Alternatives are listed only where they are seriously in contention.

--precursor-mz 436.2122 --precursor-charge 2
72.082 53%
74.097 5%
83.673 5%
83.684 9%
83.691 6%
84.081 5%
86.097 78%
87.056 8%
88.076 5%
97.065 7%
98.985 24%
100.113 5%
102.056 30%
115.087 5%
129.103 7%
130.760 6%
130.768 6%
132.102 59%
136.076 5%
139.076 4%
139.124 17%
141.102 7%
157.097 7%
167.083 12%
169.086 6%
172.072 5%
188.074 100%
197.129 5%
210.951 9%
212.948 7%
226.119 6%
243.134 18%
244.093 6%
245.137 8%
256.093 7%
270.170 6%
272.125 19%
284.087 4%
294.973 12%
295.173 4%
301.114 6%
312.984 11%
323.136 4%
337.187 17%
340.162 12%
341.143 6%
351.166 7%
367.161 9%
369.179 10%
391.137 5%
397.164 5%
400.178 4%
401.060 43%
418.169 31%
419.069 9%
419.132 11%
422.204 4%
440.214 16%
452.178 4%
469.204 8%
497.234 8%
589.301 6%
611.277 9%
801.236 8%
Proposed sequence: VGDPAGNEL
Confidence: high, 99%
Modified residues: none
Chemical formula: C36H58N10O15
Explained intensity: 44%
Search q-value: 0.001
Protein: tRNA-dihydrouridine(47) synthase [NAD(P)(+)]-like (DUS3L, Q96G46)
Residues: 59-67
Taxon: Homo sapiens
Observed mass: 870.410 Da
Order not fixed by the main ion series: V1-G2
Peak labels: 72.082 is immonium V | 86.097 is immonium L/I | 87.056 is immonium N | 102.056 is immonium E | 129.103 is a2 | 132.102 is y1 | 157.097 is b2 | 226.119 is PAG internal | 243.134 is y2-H2O | 272.125 is b3 | 301.114 is GNE internal | 340.162 is PAGN internal | 341.143 is GDPA internal | 351.166 is b4-H2O | 369.179 is b4 | 422.204 is b5-H2O | 440.214 is b5 | 469.204 is PAGNE internal | 497.234 is b6 | 611.277 is b7

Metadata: Sample species: Homo sapiens. Experimental condition: material: leukemic blasts; clinical group: acute myeloid leukemia; extract: MHC class I peptides. The peptides were analyzed without enzymatic digestion. Recorded on Q Exactive HF.